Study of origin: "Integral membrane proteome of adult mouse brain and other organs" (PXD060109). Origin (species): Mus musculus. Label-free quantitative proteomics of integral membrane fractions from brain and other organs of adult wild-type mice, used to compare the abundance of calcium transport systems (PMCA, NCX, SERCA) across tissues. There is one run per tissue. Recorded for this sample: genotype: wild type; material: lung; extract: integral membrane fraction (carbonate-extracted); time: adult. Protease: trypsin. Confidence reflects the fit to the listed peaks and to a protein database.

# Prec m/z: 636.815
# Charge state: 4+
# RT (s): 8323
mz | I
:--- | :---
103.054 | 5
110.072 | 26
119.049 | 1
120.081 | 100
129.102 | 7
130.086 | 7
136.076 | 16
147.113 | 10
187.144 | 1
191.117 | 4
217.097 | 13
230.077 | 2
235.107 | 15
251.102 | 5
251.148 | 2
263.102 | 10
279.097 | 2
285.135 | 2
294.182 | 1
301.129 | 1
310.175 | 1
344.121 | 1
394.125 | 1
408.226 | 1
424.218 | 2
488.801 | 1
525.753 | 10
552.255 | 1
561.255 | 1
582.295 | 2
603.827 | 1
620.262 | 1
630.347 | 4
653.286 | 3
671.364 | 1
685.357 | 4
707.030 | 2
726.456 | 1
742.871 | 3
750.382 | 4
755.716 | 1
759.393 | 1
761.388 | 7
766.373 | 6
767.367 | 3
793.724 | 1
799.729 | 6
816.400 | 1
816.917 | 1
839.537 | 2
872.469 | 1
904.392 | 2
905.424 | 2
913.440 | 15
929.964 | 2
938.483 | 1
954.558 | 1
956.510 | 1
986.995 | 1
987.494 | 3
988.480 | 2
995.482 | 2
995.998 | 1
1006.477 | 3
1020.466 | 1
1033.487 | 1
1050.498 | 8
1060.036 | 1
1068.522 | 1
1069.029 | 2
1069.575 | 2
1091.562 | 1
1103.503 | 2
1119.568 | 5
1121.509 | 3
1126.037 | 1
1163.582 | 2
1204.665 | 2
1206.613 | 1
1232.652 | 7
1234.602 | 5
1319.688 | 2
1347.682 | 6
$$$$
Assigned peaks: -
Interpretation: unidentified
Neutral mass: 2543.231 Da